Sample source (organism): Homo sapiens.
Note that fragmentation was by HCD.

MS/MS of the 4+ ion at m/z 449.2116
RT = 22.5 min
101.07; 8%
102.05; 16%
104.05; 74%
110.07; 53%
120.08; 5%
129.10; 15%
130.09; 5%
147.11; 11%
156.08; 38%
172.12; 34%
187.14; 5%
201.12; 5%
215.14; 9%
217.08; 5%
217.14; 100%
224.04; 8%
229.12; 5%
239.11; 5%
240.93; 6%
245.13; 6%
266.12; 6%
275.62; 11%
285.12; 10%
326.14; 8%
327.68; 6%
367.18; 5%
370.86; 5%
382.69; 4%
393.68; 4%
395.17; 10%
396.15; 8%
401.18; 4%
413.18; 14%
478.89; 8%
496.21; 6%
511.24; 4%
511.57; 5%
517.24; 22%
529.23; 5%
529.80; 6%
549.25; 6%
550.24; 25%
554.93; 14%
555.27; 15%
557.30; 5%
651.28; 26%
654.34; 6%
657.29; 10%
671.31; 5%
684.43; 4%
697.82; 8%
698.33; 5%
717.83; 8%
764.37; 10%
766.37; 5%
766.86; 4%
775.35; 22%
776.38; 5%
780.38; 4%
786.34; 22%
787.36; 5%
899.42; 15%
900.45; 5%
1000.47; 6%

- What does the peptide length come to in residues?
  Peptide length = 14 residues.

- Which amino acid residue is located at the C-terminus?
  Histidine (H).

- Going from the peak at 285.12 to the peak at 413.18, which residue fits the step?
  Gap 128.06: glutamine (Q), residue mass 128.06.

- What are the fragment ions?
  156.08	y1
285.12	y2
413.18	y3
550.24	y4
275.62	y4 2+
651.28	y5
326.14	y5 2+
764.37	y6
382.69	y6 2+
511.24	y8 2+
717.83	y11 2+
478.89	y11 3+
775.35	y12 2+
517.24	y12 3+
554.93	y13 3+
245.13	b2
395.17	y3-H2O
396.15	y3-NH3
217.14	a2
187.14	LT-CO internal
201.12	ID-CO internal
215.14	LT internal
229.12	ID internal
239.11	TH internal
266.12	HQ internal
496.21	THQE internal
529.23	DERQ internal
101.07	immonium Q
102.05	immonium E
104.05	immonium M
110.07	immonium H
555.27	y13 3+ 13C

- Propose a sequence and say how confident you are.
  MIDERQQELTHQEH (prob. 0.99)

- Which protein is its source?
  Vinculin (VCL, P18206), residues 174 to 187.

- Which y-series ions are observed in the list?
  y1, y2, y3, y4, y5, y6, y8, y11, y12 and y13.